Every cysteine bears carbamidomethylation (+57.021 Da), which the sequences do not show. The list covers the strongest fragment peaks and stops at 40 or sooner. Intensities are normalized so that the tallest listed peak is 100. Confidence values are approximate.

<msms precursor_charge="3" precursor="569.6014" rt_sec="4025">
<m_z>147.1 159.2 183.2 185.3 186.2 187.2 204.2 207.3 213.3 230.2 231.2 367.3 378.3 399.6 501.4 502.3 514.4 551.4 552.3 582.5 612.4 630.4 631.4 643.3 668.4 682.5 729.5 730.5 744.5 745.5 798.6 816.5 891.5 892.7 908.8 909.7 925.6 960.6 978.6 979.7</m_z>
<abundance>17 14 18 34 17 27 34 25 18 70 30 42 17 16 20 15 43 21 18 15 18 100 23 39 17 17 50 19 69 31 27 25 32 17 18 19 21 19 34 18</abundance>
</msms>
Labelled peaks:
y1 +K 147.1
y2 +G 204.2
y3 +Y 367.3
y4 +F 514.4
y5 +E 643.3
y6 +T 744.5
y7 +F 891.5
y8 +S 978.6
y11++ +EEV 668.4
b5 501.4
b6 +E 630.4
b7 +V 729.5
b8 +S 816.5
b6-H2O 612.4
b6 13C 631.4
b7 13C 730.5
y6 13C 745.5
y7 13C 892.7
y8 13C 979.7
Peptide call: KGEGEEVSFTEFYGK (99%)
Molecular formula: C77H111N17O27; Calculated mass: 1705.7835 Da; Bond coverage: 11 of 14; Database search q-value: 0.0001; Protein match: ABC transporter, ATP-binding protein, Ycf16 family (DR_2107, Q9RSL7); Organism: Deinococcus radiodurans; Measured neutral mass: 1705.782 Da; Order not fixed by the main ion series: K1-G4

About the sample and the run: Enzyme: trypsin. Tandem mass spectra were obtained by HCD. Fragments were measured at unit resolution, so match them within 0.5 m/z.